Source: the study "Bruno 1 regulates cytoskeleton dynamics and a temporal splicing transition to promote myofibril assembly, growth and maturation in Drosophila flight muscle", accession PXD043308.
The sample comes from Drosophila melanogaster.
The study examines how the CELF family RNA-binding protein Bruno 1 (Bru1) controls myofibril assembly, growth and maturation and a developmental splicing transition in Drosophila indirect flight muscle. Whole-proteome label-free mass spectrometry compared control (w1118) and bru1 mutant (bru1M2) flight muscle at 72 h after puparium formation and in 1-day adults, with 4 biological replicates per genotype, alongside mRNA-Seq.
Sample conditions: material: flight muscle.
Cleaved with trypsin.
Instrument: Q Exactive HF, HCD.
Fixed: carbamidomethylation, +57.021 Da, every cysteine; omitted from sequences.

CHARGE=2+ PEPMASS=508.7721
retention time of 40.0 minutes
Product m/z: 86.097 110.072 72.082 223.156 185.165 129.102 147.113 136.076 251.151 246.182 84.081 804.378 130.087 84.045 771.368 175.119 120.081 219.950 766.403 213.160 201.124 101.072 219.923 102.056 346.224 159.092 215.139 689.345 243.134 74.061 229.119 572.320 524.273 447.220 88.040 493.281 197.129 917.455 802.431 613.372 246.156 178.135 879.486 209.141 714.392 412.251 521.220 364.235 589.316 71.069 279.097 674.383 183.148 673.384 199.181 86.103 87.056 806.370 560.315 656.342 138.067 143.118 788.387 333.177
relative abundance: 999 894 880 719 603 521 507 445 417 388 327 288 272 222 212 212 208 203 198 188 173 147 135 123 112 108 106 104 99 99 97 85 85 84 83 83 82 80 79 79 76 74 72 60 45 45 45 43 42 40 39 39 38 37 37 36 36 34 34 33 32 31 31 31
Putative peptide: HILEYDVK
Reliability: 0.99
Close rivals: none in contention
Formula: C47H73N11O14; Theoretical neutral mass: 1015.5338 Da; Mass error: -4.1 ppm; Protein's organism: Drosophila melanogaster; Precursor neutral mass: 1015.530 Da
Peak annotations: 72.082 imm. V; 84.045 imm. E-18; 84.081 imm. K-17; 86.097 imm. L/I; 88.040 imm. D; 102.056 imm. E; 110.072 imm. H; 129.102 y1-18; 130.087 y1-17; 136.076 imm. Y; 147.113 y1; 215.139 internal LE-28; 223.156 a2; 243.134 internal LE; 246.182 y2; 251.151 b2; 279.097 internal YD; 346.224 b3-18; 364.235 b3; 493.281 b4; 524.273 y4; 656.342 b5; 766.403 y6; 771.368 b6; 879.486 y7